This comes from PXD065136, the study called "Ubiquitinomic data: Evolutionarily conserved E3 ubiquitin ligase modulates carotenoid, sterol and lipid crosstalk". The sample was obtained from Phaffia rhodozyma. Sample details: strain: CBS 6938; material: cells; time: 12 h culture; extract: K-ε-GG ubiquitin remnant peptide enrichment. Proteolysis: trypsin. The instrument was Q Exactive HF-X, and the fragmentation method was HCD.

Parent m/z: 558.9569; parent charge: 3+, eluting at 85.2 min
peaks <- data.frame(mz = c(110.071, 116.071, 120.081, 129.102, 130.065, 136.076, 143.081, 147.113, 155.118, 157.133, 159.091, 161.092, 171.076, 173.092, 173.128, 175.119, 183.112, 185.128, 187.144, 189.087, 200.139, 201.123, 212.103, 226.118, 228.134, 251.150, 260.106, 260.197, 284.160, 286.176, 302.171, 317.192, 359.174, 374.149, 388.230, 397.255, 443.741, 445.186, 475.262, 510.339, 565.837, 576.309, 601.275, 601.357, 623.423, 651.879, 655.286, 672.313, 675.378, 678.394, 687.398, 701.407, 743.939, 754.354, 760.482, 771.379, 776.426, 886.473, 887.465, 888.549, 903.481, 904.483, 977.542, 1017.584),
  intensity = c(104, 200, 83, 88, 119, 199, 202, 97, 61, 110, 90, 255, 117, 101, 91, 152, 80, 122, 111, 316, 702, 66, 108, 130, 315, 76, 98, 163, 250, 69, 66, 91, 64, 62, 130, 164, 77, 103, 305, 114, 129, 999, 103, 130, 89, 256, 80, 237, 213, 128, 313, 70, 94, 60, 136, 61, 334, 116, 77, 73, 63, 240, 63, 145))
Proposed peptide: NIMQNAVQTVTSAAAR - 0.99
Mods: none | Elemental formula: C68H119N23O24S | Mass error: -1.8 ppm | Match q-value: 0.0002 | Protein match: Succinate dehydrogenase [ubiquinone] flavoprotein subunit, mitochondrial (A0A0F7SV99) | Position in protein: 562-577
Peaks accounted for:
576.309,y6
200.139,a2
776.426,y8
189.087,int TS
228.134,b2
475.262,y5
161.092,int TS-CO
284.160,int TVT-H2O
904.483,y9
672.313,b6
675.378,y7
143.081,int AA
175.119,y1
388.230,y4
171.076,int TS-H2O
886.473,y9-H2O
601.275,b5
445.186,int MQNA
260.106,int MQ
317.192,y3
173.128,int TV-CO
183.112,int TV-H2O
655.286,b6-NH3
443.741,y9-H2O²⁺
887.465,y9-NH3
302.171,int TVT
201.123,int TV
359.174,b3
374.149,int MQN
771.379,b7
754.354,b7-NH3